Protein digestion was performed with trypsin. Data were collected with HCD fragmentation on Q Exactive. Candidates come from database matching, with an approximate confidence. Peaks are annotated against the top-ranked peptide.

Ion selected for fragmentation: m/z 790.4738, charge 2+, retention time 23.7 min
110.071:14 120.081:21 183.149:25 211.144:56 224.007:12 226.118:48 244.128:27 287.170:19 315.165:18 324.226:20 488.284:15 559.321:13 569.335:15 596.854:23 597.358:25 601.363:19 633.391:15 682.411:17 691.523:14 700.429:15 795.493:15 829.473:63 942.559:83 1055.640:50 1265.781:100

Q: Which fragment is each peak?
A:
mz,ion
488.284,y4
601.363,y5
700.429,y6
829.473,y7
942.559,y8
1055.640,y9
1265.781,y11
633.391,y11++
244.128,b3
315.165,b4
226.118,b3-H2O
287.170,a4
183.149,int. PL-CO
211.144,int. PL
324.226,int. PLI

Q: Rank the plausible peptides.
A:
  VSGAPLILEVLAIER | secure, 99%

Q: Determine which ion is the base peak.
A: The peak at m/z 1265.781 is the ion y11, which here means the last 11 residues (PLILEVLAIER), charge 1+.

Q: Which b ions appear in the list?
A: b3 and b4.

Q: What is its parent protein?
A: Dynein heavy chain, cytoplasmic (dhcA, P34036, Dictyostelium discoideum), residues 1650 to 1664.

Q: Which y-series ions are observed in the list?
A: y4, y5, y6, y7, y8, y9 and y11.